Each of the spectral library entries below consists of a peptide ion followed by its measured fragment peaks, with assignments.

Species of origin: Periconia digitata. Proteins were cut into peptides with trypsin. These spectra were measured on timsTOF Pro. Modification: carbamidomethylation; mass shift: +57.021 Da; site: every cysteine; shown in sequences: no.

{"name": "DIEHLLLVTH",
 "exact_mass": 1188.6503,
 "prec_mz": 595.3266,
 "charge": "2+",
 "mz": [257.1190,267.1060,467.2220,469.2690,472.7670,486.2520,493.2740,495.2140,503.2660,564.3170,576.3830,577.8060,580.3060,582.3550,585.3000,586.3220,606.3530,608.3010,659.4330,676.3420,689.3800,695.4420,705.4080,721.3810,806.4660,832.4090,832.4980,834.4670,905.5430,933.5350,943.5230,961.5430,962.5330,1016.5750,1034.5720,1172.6260,1189.6460],
 "relInt": [378,244,260,262,176,123,119,1265,124,123,137,120,230,894,135,247,161,1180,107,109,108,906,285,1672,318,286,691,1479,197,942,396,1263,235,497,195,541,10000],
 "ion": ["y2","int(EH)","a4","y4","","","int(IEHL)","b4","","","","","a5","y5","","p-H2O++","","b5","","","","y6","","b6","a7","","y7","b7","a8","b8","y8-H2O","y8","","b9-H2O","b9","","p"]}
Estimated confidence: 99%

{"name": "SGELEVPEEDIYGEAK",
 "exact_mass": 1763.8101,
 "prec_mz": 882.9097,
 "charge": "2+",
 "mz": [274.0990,275.1110,317.1450,342.1930,350.1270,359.1680,369.1750,385.1310,387.1810,403.1400,413.1280,462.2850,470.2190,471.2020,482.2650,487.2170,489.2570,498.2200,502.0460,502.2170,516.2240,528.2550,534.2660,537.2860,561.2630,567.2730,569.2820,570.6150,584.2480,587.2960,597.2850,615.2930,618.3200,625.7970,635.3120,656.8000,700.3410,703.8480,730.3790,737.8460,739.3550,752.3630,766.7720,778.3050,787.3230,790.2960,795.3800,805.8420,808.3880,810.8740,815.8640,816.4860,824.3850,831.9450,839.3860,843.8550,861.8480,885.6240,913.3660,914.3990,924.4060,932.3870,937.4040,940.5170,1002.3330,1005.4150,1150.5190,1198.5300,1249.5930,1378.6310,1381.6560,1473.5699,1491.7120,1569.5710,1730.6970,1747.7271,1748.7300,1764.8000,1766.7570,2305.0410],
 "relInt": [548,184,115,318,115,155,151,103,182,273,135,127,125,430,135,232,240,402,110,135,2593,108,101,137,128,473,147,121,119,2007,1060,5605,147,121,135,134,149,145,139,192,163,123,159,134,134,115,324,111,119,127,118,155,181,120,239,153,337,104,151,121,160,128,114,128,122,443,10000,143,1985,426,227,138,500,134,252,1013,1453,2896,5698,130],
 "ion": ["b3","","","","","","b4-H2O","","b4","","","","","","","","","b5-H2O","","","b5","","","","","y5","","","int(PEEDI)","a6","b6-H2O","b6","","","","","","","","y13-NH3++","","","","","","","y7","","","y14++","","","","","y15++","","","","","","y8","","","","","","y10","b11","y11","y12","","","y13","","","","","p","",""]}
Estimated confidence: 99%